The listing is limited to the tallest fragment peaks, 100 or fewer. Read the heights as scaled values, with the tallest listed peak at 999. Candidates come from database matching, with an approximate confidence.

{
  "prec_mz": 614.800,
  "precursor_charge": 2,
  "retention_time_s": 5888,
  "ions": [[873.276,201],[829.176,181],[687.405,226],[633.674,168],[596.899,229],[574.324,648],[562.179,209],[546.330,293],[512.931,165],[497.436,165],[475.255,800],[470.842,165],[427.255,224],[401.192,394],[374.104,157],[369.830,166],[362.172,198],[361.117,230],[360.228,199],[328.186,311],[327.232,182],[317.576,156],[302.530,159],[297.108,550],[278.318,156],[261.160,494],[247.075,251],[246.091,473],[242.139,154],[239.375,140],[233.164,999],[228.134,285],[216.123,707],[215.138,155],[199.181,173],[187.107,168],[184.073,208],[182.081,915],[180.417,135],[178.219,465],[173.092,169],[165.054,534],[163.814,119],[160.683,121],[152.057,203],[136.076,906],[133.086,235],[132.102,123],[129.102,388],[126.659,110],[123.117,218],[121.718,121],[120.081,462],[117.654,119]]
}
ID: FIVDVINMDY
Match probability: 99%
Modified residues: none; Molecular formula: C57H85N11O17S; Matched intensity: 45%; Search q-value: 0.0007; Taxon: Homo sapiens; Order taken from the database: F1-I2, N7-M8
Peaks accounted for: 120.081 immonium F, 136.076 immonium Y, 182.081 y(1), 233.164 a(2), 261.160 b(2), 297.108 y(2), 328.186 int IVD, 360.228 b(3), 361.117 int NMD, 427.255 int IVDV, 475.255 b(4), 546.330 a(5), 574.324 b(5), 687.405 b(6)

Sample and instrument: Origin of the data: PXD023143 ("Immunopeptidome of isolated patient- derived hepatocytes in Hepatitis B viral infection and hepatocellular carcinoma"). Organism(s): Homo sapiens. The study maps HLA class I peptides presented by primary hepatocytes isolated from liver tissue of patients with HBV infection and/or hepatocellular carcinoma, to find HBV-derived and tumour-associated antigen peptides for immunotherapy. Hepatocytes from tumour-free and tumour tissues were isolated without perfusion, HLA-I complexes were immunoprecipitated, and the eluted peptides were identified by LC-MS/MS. Recorded for this sample: extract: HLA-I bound peptides (immunoprecipitation). The analysis was done without digesting the sample with a protease. How were the spectra acquired? On Orbitrap Fusion Lumos, using HCD.